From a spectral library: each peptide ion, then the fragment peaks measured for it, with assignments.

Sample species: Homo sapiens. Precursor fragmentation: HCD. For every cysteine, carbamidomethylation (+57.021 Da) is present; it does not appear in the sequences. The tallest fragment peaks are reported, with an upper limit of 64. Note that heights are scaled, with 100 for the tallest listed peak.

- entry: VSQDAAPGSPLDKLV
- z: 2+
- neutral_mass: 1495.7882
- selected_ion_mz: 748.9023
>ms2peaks
129.1024 : 17.7
159.1132 : 5.4 <a2>
187.0717 : 7.8
187.1081 : 6.3 <b2>
216.0981 : 18.0
226.1190 : 6.5 <internal APG>
242.1141 : 13.2 <internal PGS>
244.0930 : 16.2
244.1294 : 12.2
258.1089 : 22.3 <internal DAA>
286.1402 : 5.4
297.1559 : 8.7 <b3-H2O>
298.1040 : 7.8
314.0988 : 8.0
315.1303 : 13.3 <internal QDA>
326.1713 : 18.9 <internal PLD>
331.1253 : 36.3 <internal SQD>
341.1455 : 5.5
357.1419 : 5.8
357.1768 : 7.9
357.2129 : 5.8 <internal LDK>
359.2659 : 12.4 <y3>
368.1566 : 6.1
369.1405 : 7.3
384.1516 : 9.8
385.1354 : 6.8
386.1675 : 7.0 <internal QDAA>
402.1624 : 20.6 <internal SQDA>
413.2029 : 7.5 <internal SPLD>
424.2556 : 6.2
428.1765 : 5.5
430.1928 : 10.7 <b4>
438.1622 : 7.9
452.2504 : 10.7 <internal PGSPL>
454.2661 : 31.2 <y9-H2O++>
455.1890 : 20.2
456.1732 : 6.3
456.2098 : 8.0
473.1994 : 20.4
473.2350 : 7.7 <a5>
474.2927 : 5.1 <y4>
483.2202 : 5.3 <b5-H2O>
501.2311 : 7.0 <b5>
527.2460 : 6.0
549.2667 : 7.3
549.3404 : 6.9
554.2564 : 5.9 <b6-H2O>
567.2777 : 46.1 <internal PGSPLD>
567.3492 : 17.6 <internal PLDKL>
572.2678 : 6.5 <b6>
638.3137 : 6.5
684.4297 : 29.3 <y6>
695.3728 : 43.5
766.4115 : 5.1
780.4610 : 7.4
790.4465 : 29.1
808.4572 : 30.7
828.4843 : 7.8 <y8>
879.4938 : 6.9
907.5258 : 10.8 <y9-H2O>
925.5360 : 100.0 <y9>
996.5729 : 18.8 <y10>
1067.6100 : 7.7 <y11>
1182.6396 : 10.4 <y12>
Conf.: 99%

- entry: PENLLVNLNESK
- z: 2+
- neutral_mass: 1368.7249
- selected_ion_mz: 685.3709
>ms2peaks
102.0553 : 15.2 <imm E>
110.0715 : 22.1
120.0811 : 44.6
129.1025 : 51.6 <y1-H2O>
130.0869 : 17.6 <y1-NH3>
136.0759 : 21.8
147.1129 : 26.3 <y1>
159.1129 : 26.8
175.1191 : 37.0
178.0535 : 11.9
185.1652 : 57.7 <internal LV-CO>
199.1078 : 99.2 <a2>
199.1807 : 25.4 <internal LL-CO>
200.1396 : 21.3 <internal NL-CO>
210.0259 : 11.8
213.0868 : 22.2
213.1600 : 80.1 <internal LV>
221.5745 : 13.4
227.1026 : 92.3 <b2>
227.1747 : 22.9 <internal LL>
228.1347 : 28.2 <internal NL>
234.1443 : 34.1 <y2>
239.0949 : 15.0
242.1501 : 11.9
244.0930 : 19.1 <internal EN>
283.1411 : 17.7
304.1623 : 12.0
326.2449 : 24.3 <internal LLV>
327.2028 : 12.3 <internal LVN>
341.1456 : 100.0 <b3>
341.2195 : 12.3 <internal NLL>
342.1403 : 13.9
345.1783 : 15.4 <y3-H2O>
357.1754 : 13.1 <internal ENL>
359.0284 : 26.6
363.1858 : 12.0 <y3>
426.2358 : 37.8 <a4>
432.2748 : 13.9
440.2828 : 20.6 <internal NLLV>
454.2297 : 50.2 <b4>
456.2951 : 23.9
458.2901 : 20.7
477.2322 : 29.5 <y4>
486.3701 : 13.2
518.3300 : 17.1
522.2906 : 15.2
539.3187 : 19.1 <a5>
567.3131 : 14.4 <b5>
590.3154 : 18.2 <y5>
599.3383 : 28.8
607.3431 : 13.8
624.3730 : 18.7
625.3605 : 21.5
668.3582 : 22.9
687.3350 : 13.2 <y6-NH3>
704.3560 : 46.9 <y6>
803.4248 : 62.1 <y7>
824.4415 : 13.4
915.4438 : 14.2
916.5056 : 46.6 <y8>
931.4426 : 12.0
1028.5248 : 12.5
1029.5936 : 15.6 <y9>
1143.6285 : 25.9 <y10>
Conf.: 99%

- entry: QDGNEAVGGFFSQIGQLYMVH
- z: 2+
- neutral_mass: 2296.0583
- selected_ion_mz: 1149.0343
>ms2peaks
110.0711 : 38.5 <imm H>
114.3478 : 9.9
126.1652 : 9.6
156.0767 : 100.0 <y1>
172.0716 : 19.2 <internal GN>
184.5460 : 9.5
236.2540 : 9.6
239.0558 : 9.5
244.0924 : 16.5 <b2>
255.1443 : 34.7 <y2>
284.0889 : 15.3 <b3-NH3>
301.1136 : 20.1 <b3>
304.7650 : 9.8
314.3258 : 9.4
327.1297 : 10.2
358.8072 : 11.3
370.1364 : 17.1
386.1852 : 19.1 <y3>
398.1297 : 32.3 <b4-NH3>
415.1559 : 9.3 <b4>
433.1809 : 9.6
450.7993 : 10.0
462.2346 : 9.8 <internal GQLY>
476.2305 : 9.8
498.1961 : 9.4
510.1450 : 16.2
527.1719 : 94.3 <b5-NH3>
549.2490 : 33.5 <y4>
580.1959 : 10.0
593.2737 : 15.9
597.2248 : 16.7 <b6-H2O>
598.2093 : 37.7 <b6-NH3>
611.1389 : 9.5
633.3192 : 11.2
635.5632 : 10.9
662.3320 : 20.8 <y5>
670.2744 : 13.1
737.3624 : 9.9
781.9440 : 10.2
847.4142 : 31.0 <y7>
898.8967 : 10.0
904.1747 : 9.6
942.1797 : 10.5
960.5012 : 15.7 <y8>
963.1917 : 9.9
972.1308 : 17.1
1035.5099 : 16.7
1164.3293 : 10.7
1165.6484 : 10.5
1175.6060 : 11.0
1204.3943 : 10.5
1232.1593 : 10.9
1330.7517 : 10.9
1337.6772 : 11.2
1400.4067 : 10.2
1453.2272 : 11.1
1459.5540 : 10.9
1512.2372 : 17.4
1521.7357 : 13.5
1547.0576 : 10.5
1583.7684 : 21.7 <y14>
1628.3743 : 10.2
1794.8638 : 14.1
1976.3151 : 14.7
Conf.: 99%

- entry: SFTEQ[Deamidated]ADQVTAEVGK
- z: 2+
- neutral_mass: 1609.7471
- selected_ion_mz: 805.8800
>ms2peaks
148.8881 : 6.4
165.2783 : 6.9
184.4370 : 7.7
204.1348 : 55.8 <y2>
207.1129 : 15.2 <a2>
231.0983 : 9.1 <internal TE>
235.1077 : 20.8 <b2>
247.9715 : 8.7
249.1978 : 8.5
295.6400 : 8.1
303.2049 : 21.3 <y3>
326.9309 : 10.0
335.1340 : 20.7
336.1565 : 10.3 <b3>
350.9820 : 91.9
432.2469 : 13.4 <y4>
464.1772 : 17.2
478.1637 : 15.6
503.2881 : 14.8 <y5>
576.2297 : 15.2 <b5-H2O>
604.3306 : 49.6 <y6>
627.3853 : 16.1
688.8281 : 21.5 <y13++>
703.4009 : 44.4 <y7>
720.9442 : 15.2
783.1684 : 12.5
796.8707 : 71.8 <parent-H2O++>
831.4603 : 22.6 <y8>
946.4814 : 38.3 <y9>
948.4962 : 100.0
1007.4425 : 12.7 <b9>
1017.5203 : 49.3 <y10>
1035.5337 : 36.8
1146.5774 : 45.2 <y11>
1148.6025 : 46.6
1275.6095 : 23.9 <y12>
1277.6536 : 39.6
Conf.: 99%

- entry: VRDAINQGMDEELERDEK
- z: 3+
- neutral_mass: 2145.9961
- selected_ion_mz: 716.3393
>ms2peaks
129.1017 : 39.3 <y1-H2O>
130.0858 : 20.5 <y1-NH3>
147.1123 : 34.0 <y1>
175.1182 : 41.5
226.0807 : 9.4
243.1073 : 11.4 <internal NQ>
245.0758 : 11.2 <internal DE>
247.0734 : 8.7 <internal MD>
258.1439 : 47.8 <y2-H2O>
259.0915 : 9.3 <internal EE>
264.1672 : 11.0
276.1547 : 47.2 <y2>
284.1587 : 8.6
304.0948 : 8.9 <internal GMD>
335.1861 : 23.6 <b6++>
343.6989 : 13.1
361.1807 : 13.0
371.2020 : 10.2 <b3>
399.2145 : 10.4 <b7++>
419.2131 : 16.4 <b8-NH3++>
427.7259 : 13.4 <b8++>
442.2395 : 38.7 <b4>
502.2504 : 13.4
515.2426 : 9.6 <y8-H2O++>
524.2481 : 9.4 <y8++>
527.3275 : 22.7 <a5>
547.2814 : 14.6 <y4>
555.3223 : 85.8 <b5>
581.7604 : 10.0 <y9++>
615.2706 : 19.6
616.2739 : 91.2
640.3021 : 93.8
643.3001 : 8.3
669.3658 : 73.3 <b6>
675.7913 : 10.8 <y11++>
676.3263 : 23.3 <y5>
769.4249 : 12.0 <a7>
772.3391 : 9.7
789.4075 : 44.8 <y6>
791.3645 : 100.0
797.4230 : 17.6 <b7>
826.4452 : 9.0 <a8>
837.4197 : 18.0 <b8-NH3>
854.4442 : 65.9 <b8>
900.4397 : 17.8 <y7-H2O>
918.4481 : 29.9 <y7>
936.4274 : 49.3 <b16++>
957.4824 : 9.2
985.4769 : 10.6 <b9>
1029.4784 : 16.8 <y8-H2O>
1034.4128 : 10.1
1047.4910 : 37.6 <y8>
1070.4854 : 13.5
1083.4727 : 9.4
1100.5087 : 28.0 <b10>
1102.4800 : 9.1
1144.5073 : 16.9 <y9-H2O>
1145.4872 : 10.4 <y9-NH3>
1162.5172 : 84.2 <y9>
1222.4707 : 8.4
1229.5515 : 13.4 <b11>
1293.5564 : 20.9 <y10>
1350.5825 : 32.6 <y11>
1358.5950 : 13.7 <b12>
Conf.: 99%

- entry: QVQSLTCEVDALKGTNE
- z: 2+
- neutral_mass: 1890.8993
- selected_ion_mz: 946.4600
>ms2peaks
101.0715 : 44.2 <a1>
120.0815 : 22.3
129.0661 : 9.5
129.1027 : 45.2
136.0760 : 40.0
147.1131 : 13.1
175.1193 : 11.6
182.1291 : 9.2
183.1131 : 32.3 <internal SL-H2O>
198.0876 : 8.1 <internal QS-H2O>
200.1396 : 58.4 <a2>
201.1238 : 9.2 <internal SL>
211.1078 : 21.0 <b2-NH3>
216.0985 : 8.6 <internal QS>
223.9607 : 7.7
226.1190 : 7.7
228.1348 : 49.0 <b2>
262.1034 : 21.7 <y2>
262.1180 : 10.8
272.1726 : 9.7
311.1715 : 11.6
338.1829 : 9.7 <b3-H2O>
339.1671 : 38.5 <b3-NH3>
356.1929 : 34.3 <b3>
375.2025 : 8.9
389.1827 : 22.1
402.1615 : 10.5 <y4-H2O>
408.1881 : 36.6
426.1977 : 11.6 <b4-NH3>
488.2505 : 7.4
503.2630 : 9.7
521.2734 : 10.9
538.3027 : 15.9 <b5-H2O>
539.2140 : 8.4
548.2672 : 50.5 <y5>
568.1246 : 88.9
640.3314 : 27.0 <b6-NH3>
661.3524 : 24.1 <y6>
732.3894 : 31.0 <y7>
823.8896 : 9.2 <y15-H2O++>
832.8943 : 10.3 <y15++>
847.4176 : 30.7 <y8>
858.6533 : 7.8
877.3647 : 8.6
927.4406 : 100.0
936.9635 : 11.8
937.4545 : 50.2 <parent-H2O++>
938.4449 : 25.7
941.4022 : 8.0
1046.5001 : 7.4
1075.5275 : 10.7 <y10>
1217.5420 : 8.2 <y11-H2O>
1235.5562 : 33.0 <y11>
1307.7214 : 9.0
1316.6954 : 8.8
1326.6251 : 10.3 <b12-H2O>
1336.6085 : 52.6 <y12>
1338.6095 : 9.9
1437.6360 : 7.7
1536.7081 : 23.2
1647.7437 : 7.6 <y15-NH3>
1664.7828 : 10.1 <y15>
1703.2826 : 7.9
1775.5861 : 7.6
Conf.: 99%